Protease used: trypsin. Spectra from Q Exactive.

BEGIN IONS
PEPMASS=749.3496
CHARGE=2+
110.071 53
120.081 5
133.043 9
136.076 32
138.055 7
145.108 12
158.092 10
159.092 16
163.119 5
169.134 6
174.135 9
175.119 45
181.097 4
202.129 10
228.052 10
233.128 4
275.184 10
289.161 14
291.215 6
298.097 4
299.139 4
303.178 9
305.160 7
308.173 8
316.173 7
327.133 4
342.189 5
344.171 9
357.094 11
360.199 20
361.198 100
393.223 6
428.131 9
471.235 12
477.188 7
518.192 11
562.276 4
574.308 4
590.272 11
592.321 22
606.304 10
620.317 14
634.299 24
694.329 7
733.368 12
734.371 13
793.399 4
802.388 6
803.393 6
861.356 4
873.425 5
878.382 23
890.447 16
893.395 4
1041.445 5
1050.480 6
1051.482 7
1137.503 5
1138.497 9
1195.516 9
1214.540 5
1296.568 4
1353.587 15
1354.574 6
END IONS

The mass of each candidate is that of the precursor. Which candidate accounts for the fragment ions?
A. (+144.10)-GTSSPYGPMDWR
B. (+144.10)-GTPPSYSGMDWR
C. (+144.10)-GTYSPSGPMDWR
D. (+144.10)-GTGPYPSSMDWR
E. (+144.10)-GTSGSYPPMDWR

(+144.10)-GTGPYPSSMDWR, candidate D.

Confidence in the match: high
Annotated peaks:
175.12 → y1
361.20 → y2
878.38 → y7
1041.45 → y8
1138.50 → y9
1195.52 → y10
1296.57 → y11
202.13 → b1
303.18 → b2
360.20 → b3
620.32 → b5
1137.50 → b10
158.09 → y1-NH3
344.17 → y2-NH3
861.36 → y7-NH3
342.19 → b3-H2O
873.43 → b8-H2O
174.14 → a1
275.18 → a2
592.32 → a5
518.19 → internal PSSMD
136.08 → imm(Y)
159.09 → imm(W)
145.11 → whole tag